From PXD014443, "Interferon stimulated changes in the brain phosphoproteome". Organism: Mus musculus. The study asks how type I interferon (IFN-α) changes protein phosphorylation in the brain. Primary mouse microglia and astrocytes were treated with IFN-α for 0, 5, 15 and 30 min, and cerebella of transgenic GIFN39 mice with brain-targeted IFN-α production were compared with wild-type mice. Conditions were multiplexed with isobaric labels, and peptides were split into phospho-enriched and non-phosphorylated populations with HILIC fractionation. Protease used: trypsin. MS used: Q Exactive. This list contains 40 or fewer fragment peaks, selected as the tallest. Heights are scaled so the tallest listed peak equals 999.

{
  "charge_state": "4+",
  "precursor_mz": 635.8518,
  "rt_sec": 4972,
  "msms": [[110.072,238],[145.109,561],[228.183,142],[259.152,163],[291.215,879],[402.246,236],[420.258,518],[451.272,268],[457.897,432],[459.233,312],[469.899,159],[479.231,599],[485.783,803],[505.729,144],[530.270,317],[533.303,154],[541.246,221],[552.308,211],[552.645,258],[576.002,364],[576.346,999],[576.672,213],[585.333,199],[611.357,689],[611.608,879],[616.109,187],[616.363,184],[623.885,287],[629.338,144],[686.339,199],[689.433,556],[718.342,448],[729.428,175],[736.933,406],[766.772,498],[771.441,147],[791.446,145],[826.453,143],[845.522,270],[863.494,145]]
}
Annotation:
291.215: y1+ +K(itraq4)
420.258: y2+ +E
576.346: y4+ +GV
689.433: y5+ +L
845.522: y7+ +GV
623.885: y9++ +K(itraq4)E
736.933: y11++ +PE
259.152: b1+ +(itraq4)-N
459.233: b3+ +AE
530.270: b4+ +A
629.338: b5+ +V
451.272: b6++ +K(itraq4)
402.246: y2-H2O+
771.441: y12-H3PO4++
485.783: b7-H3PO4++
611.357: parent-H3PO4++++
145.109: cleaved tag
611.608: parent-H3PO4++++ isotope
Suggested sequence: (itraq4)-NAEAVK(itraq4)S(ph)PEK(itraq4)EGVLGVEK(itraq4) (very high)
Formula: C97[13C]12H187N26[15N]4O36P
Intensity explained: 61%
Neutral mass: 2539.378 Da
Order not shown by the fragments: A2-E3, P8-E9, K10-E11, G12-V13, G15-V16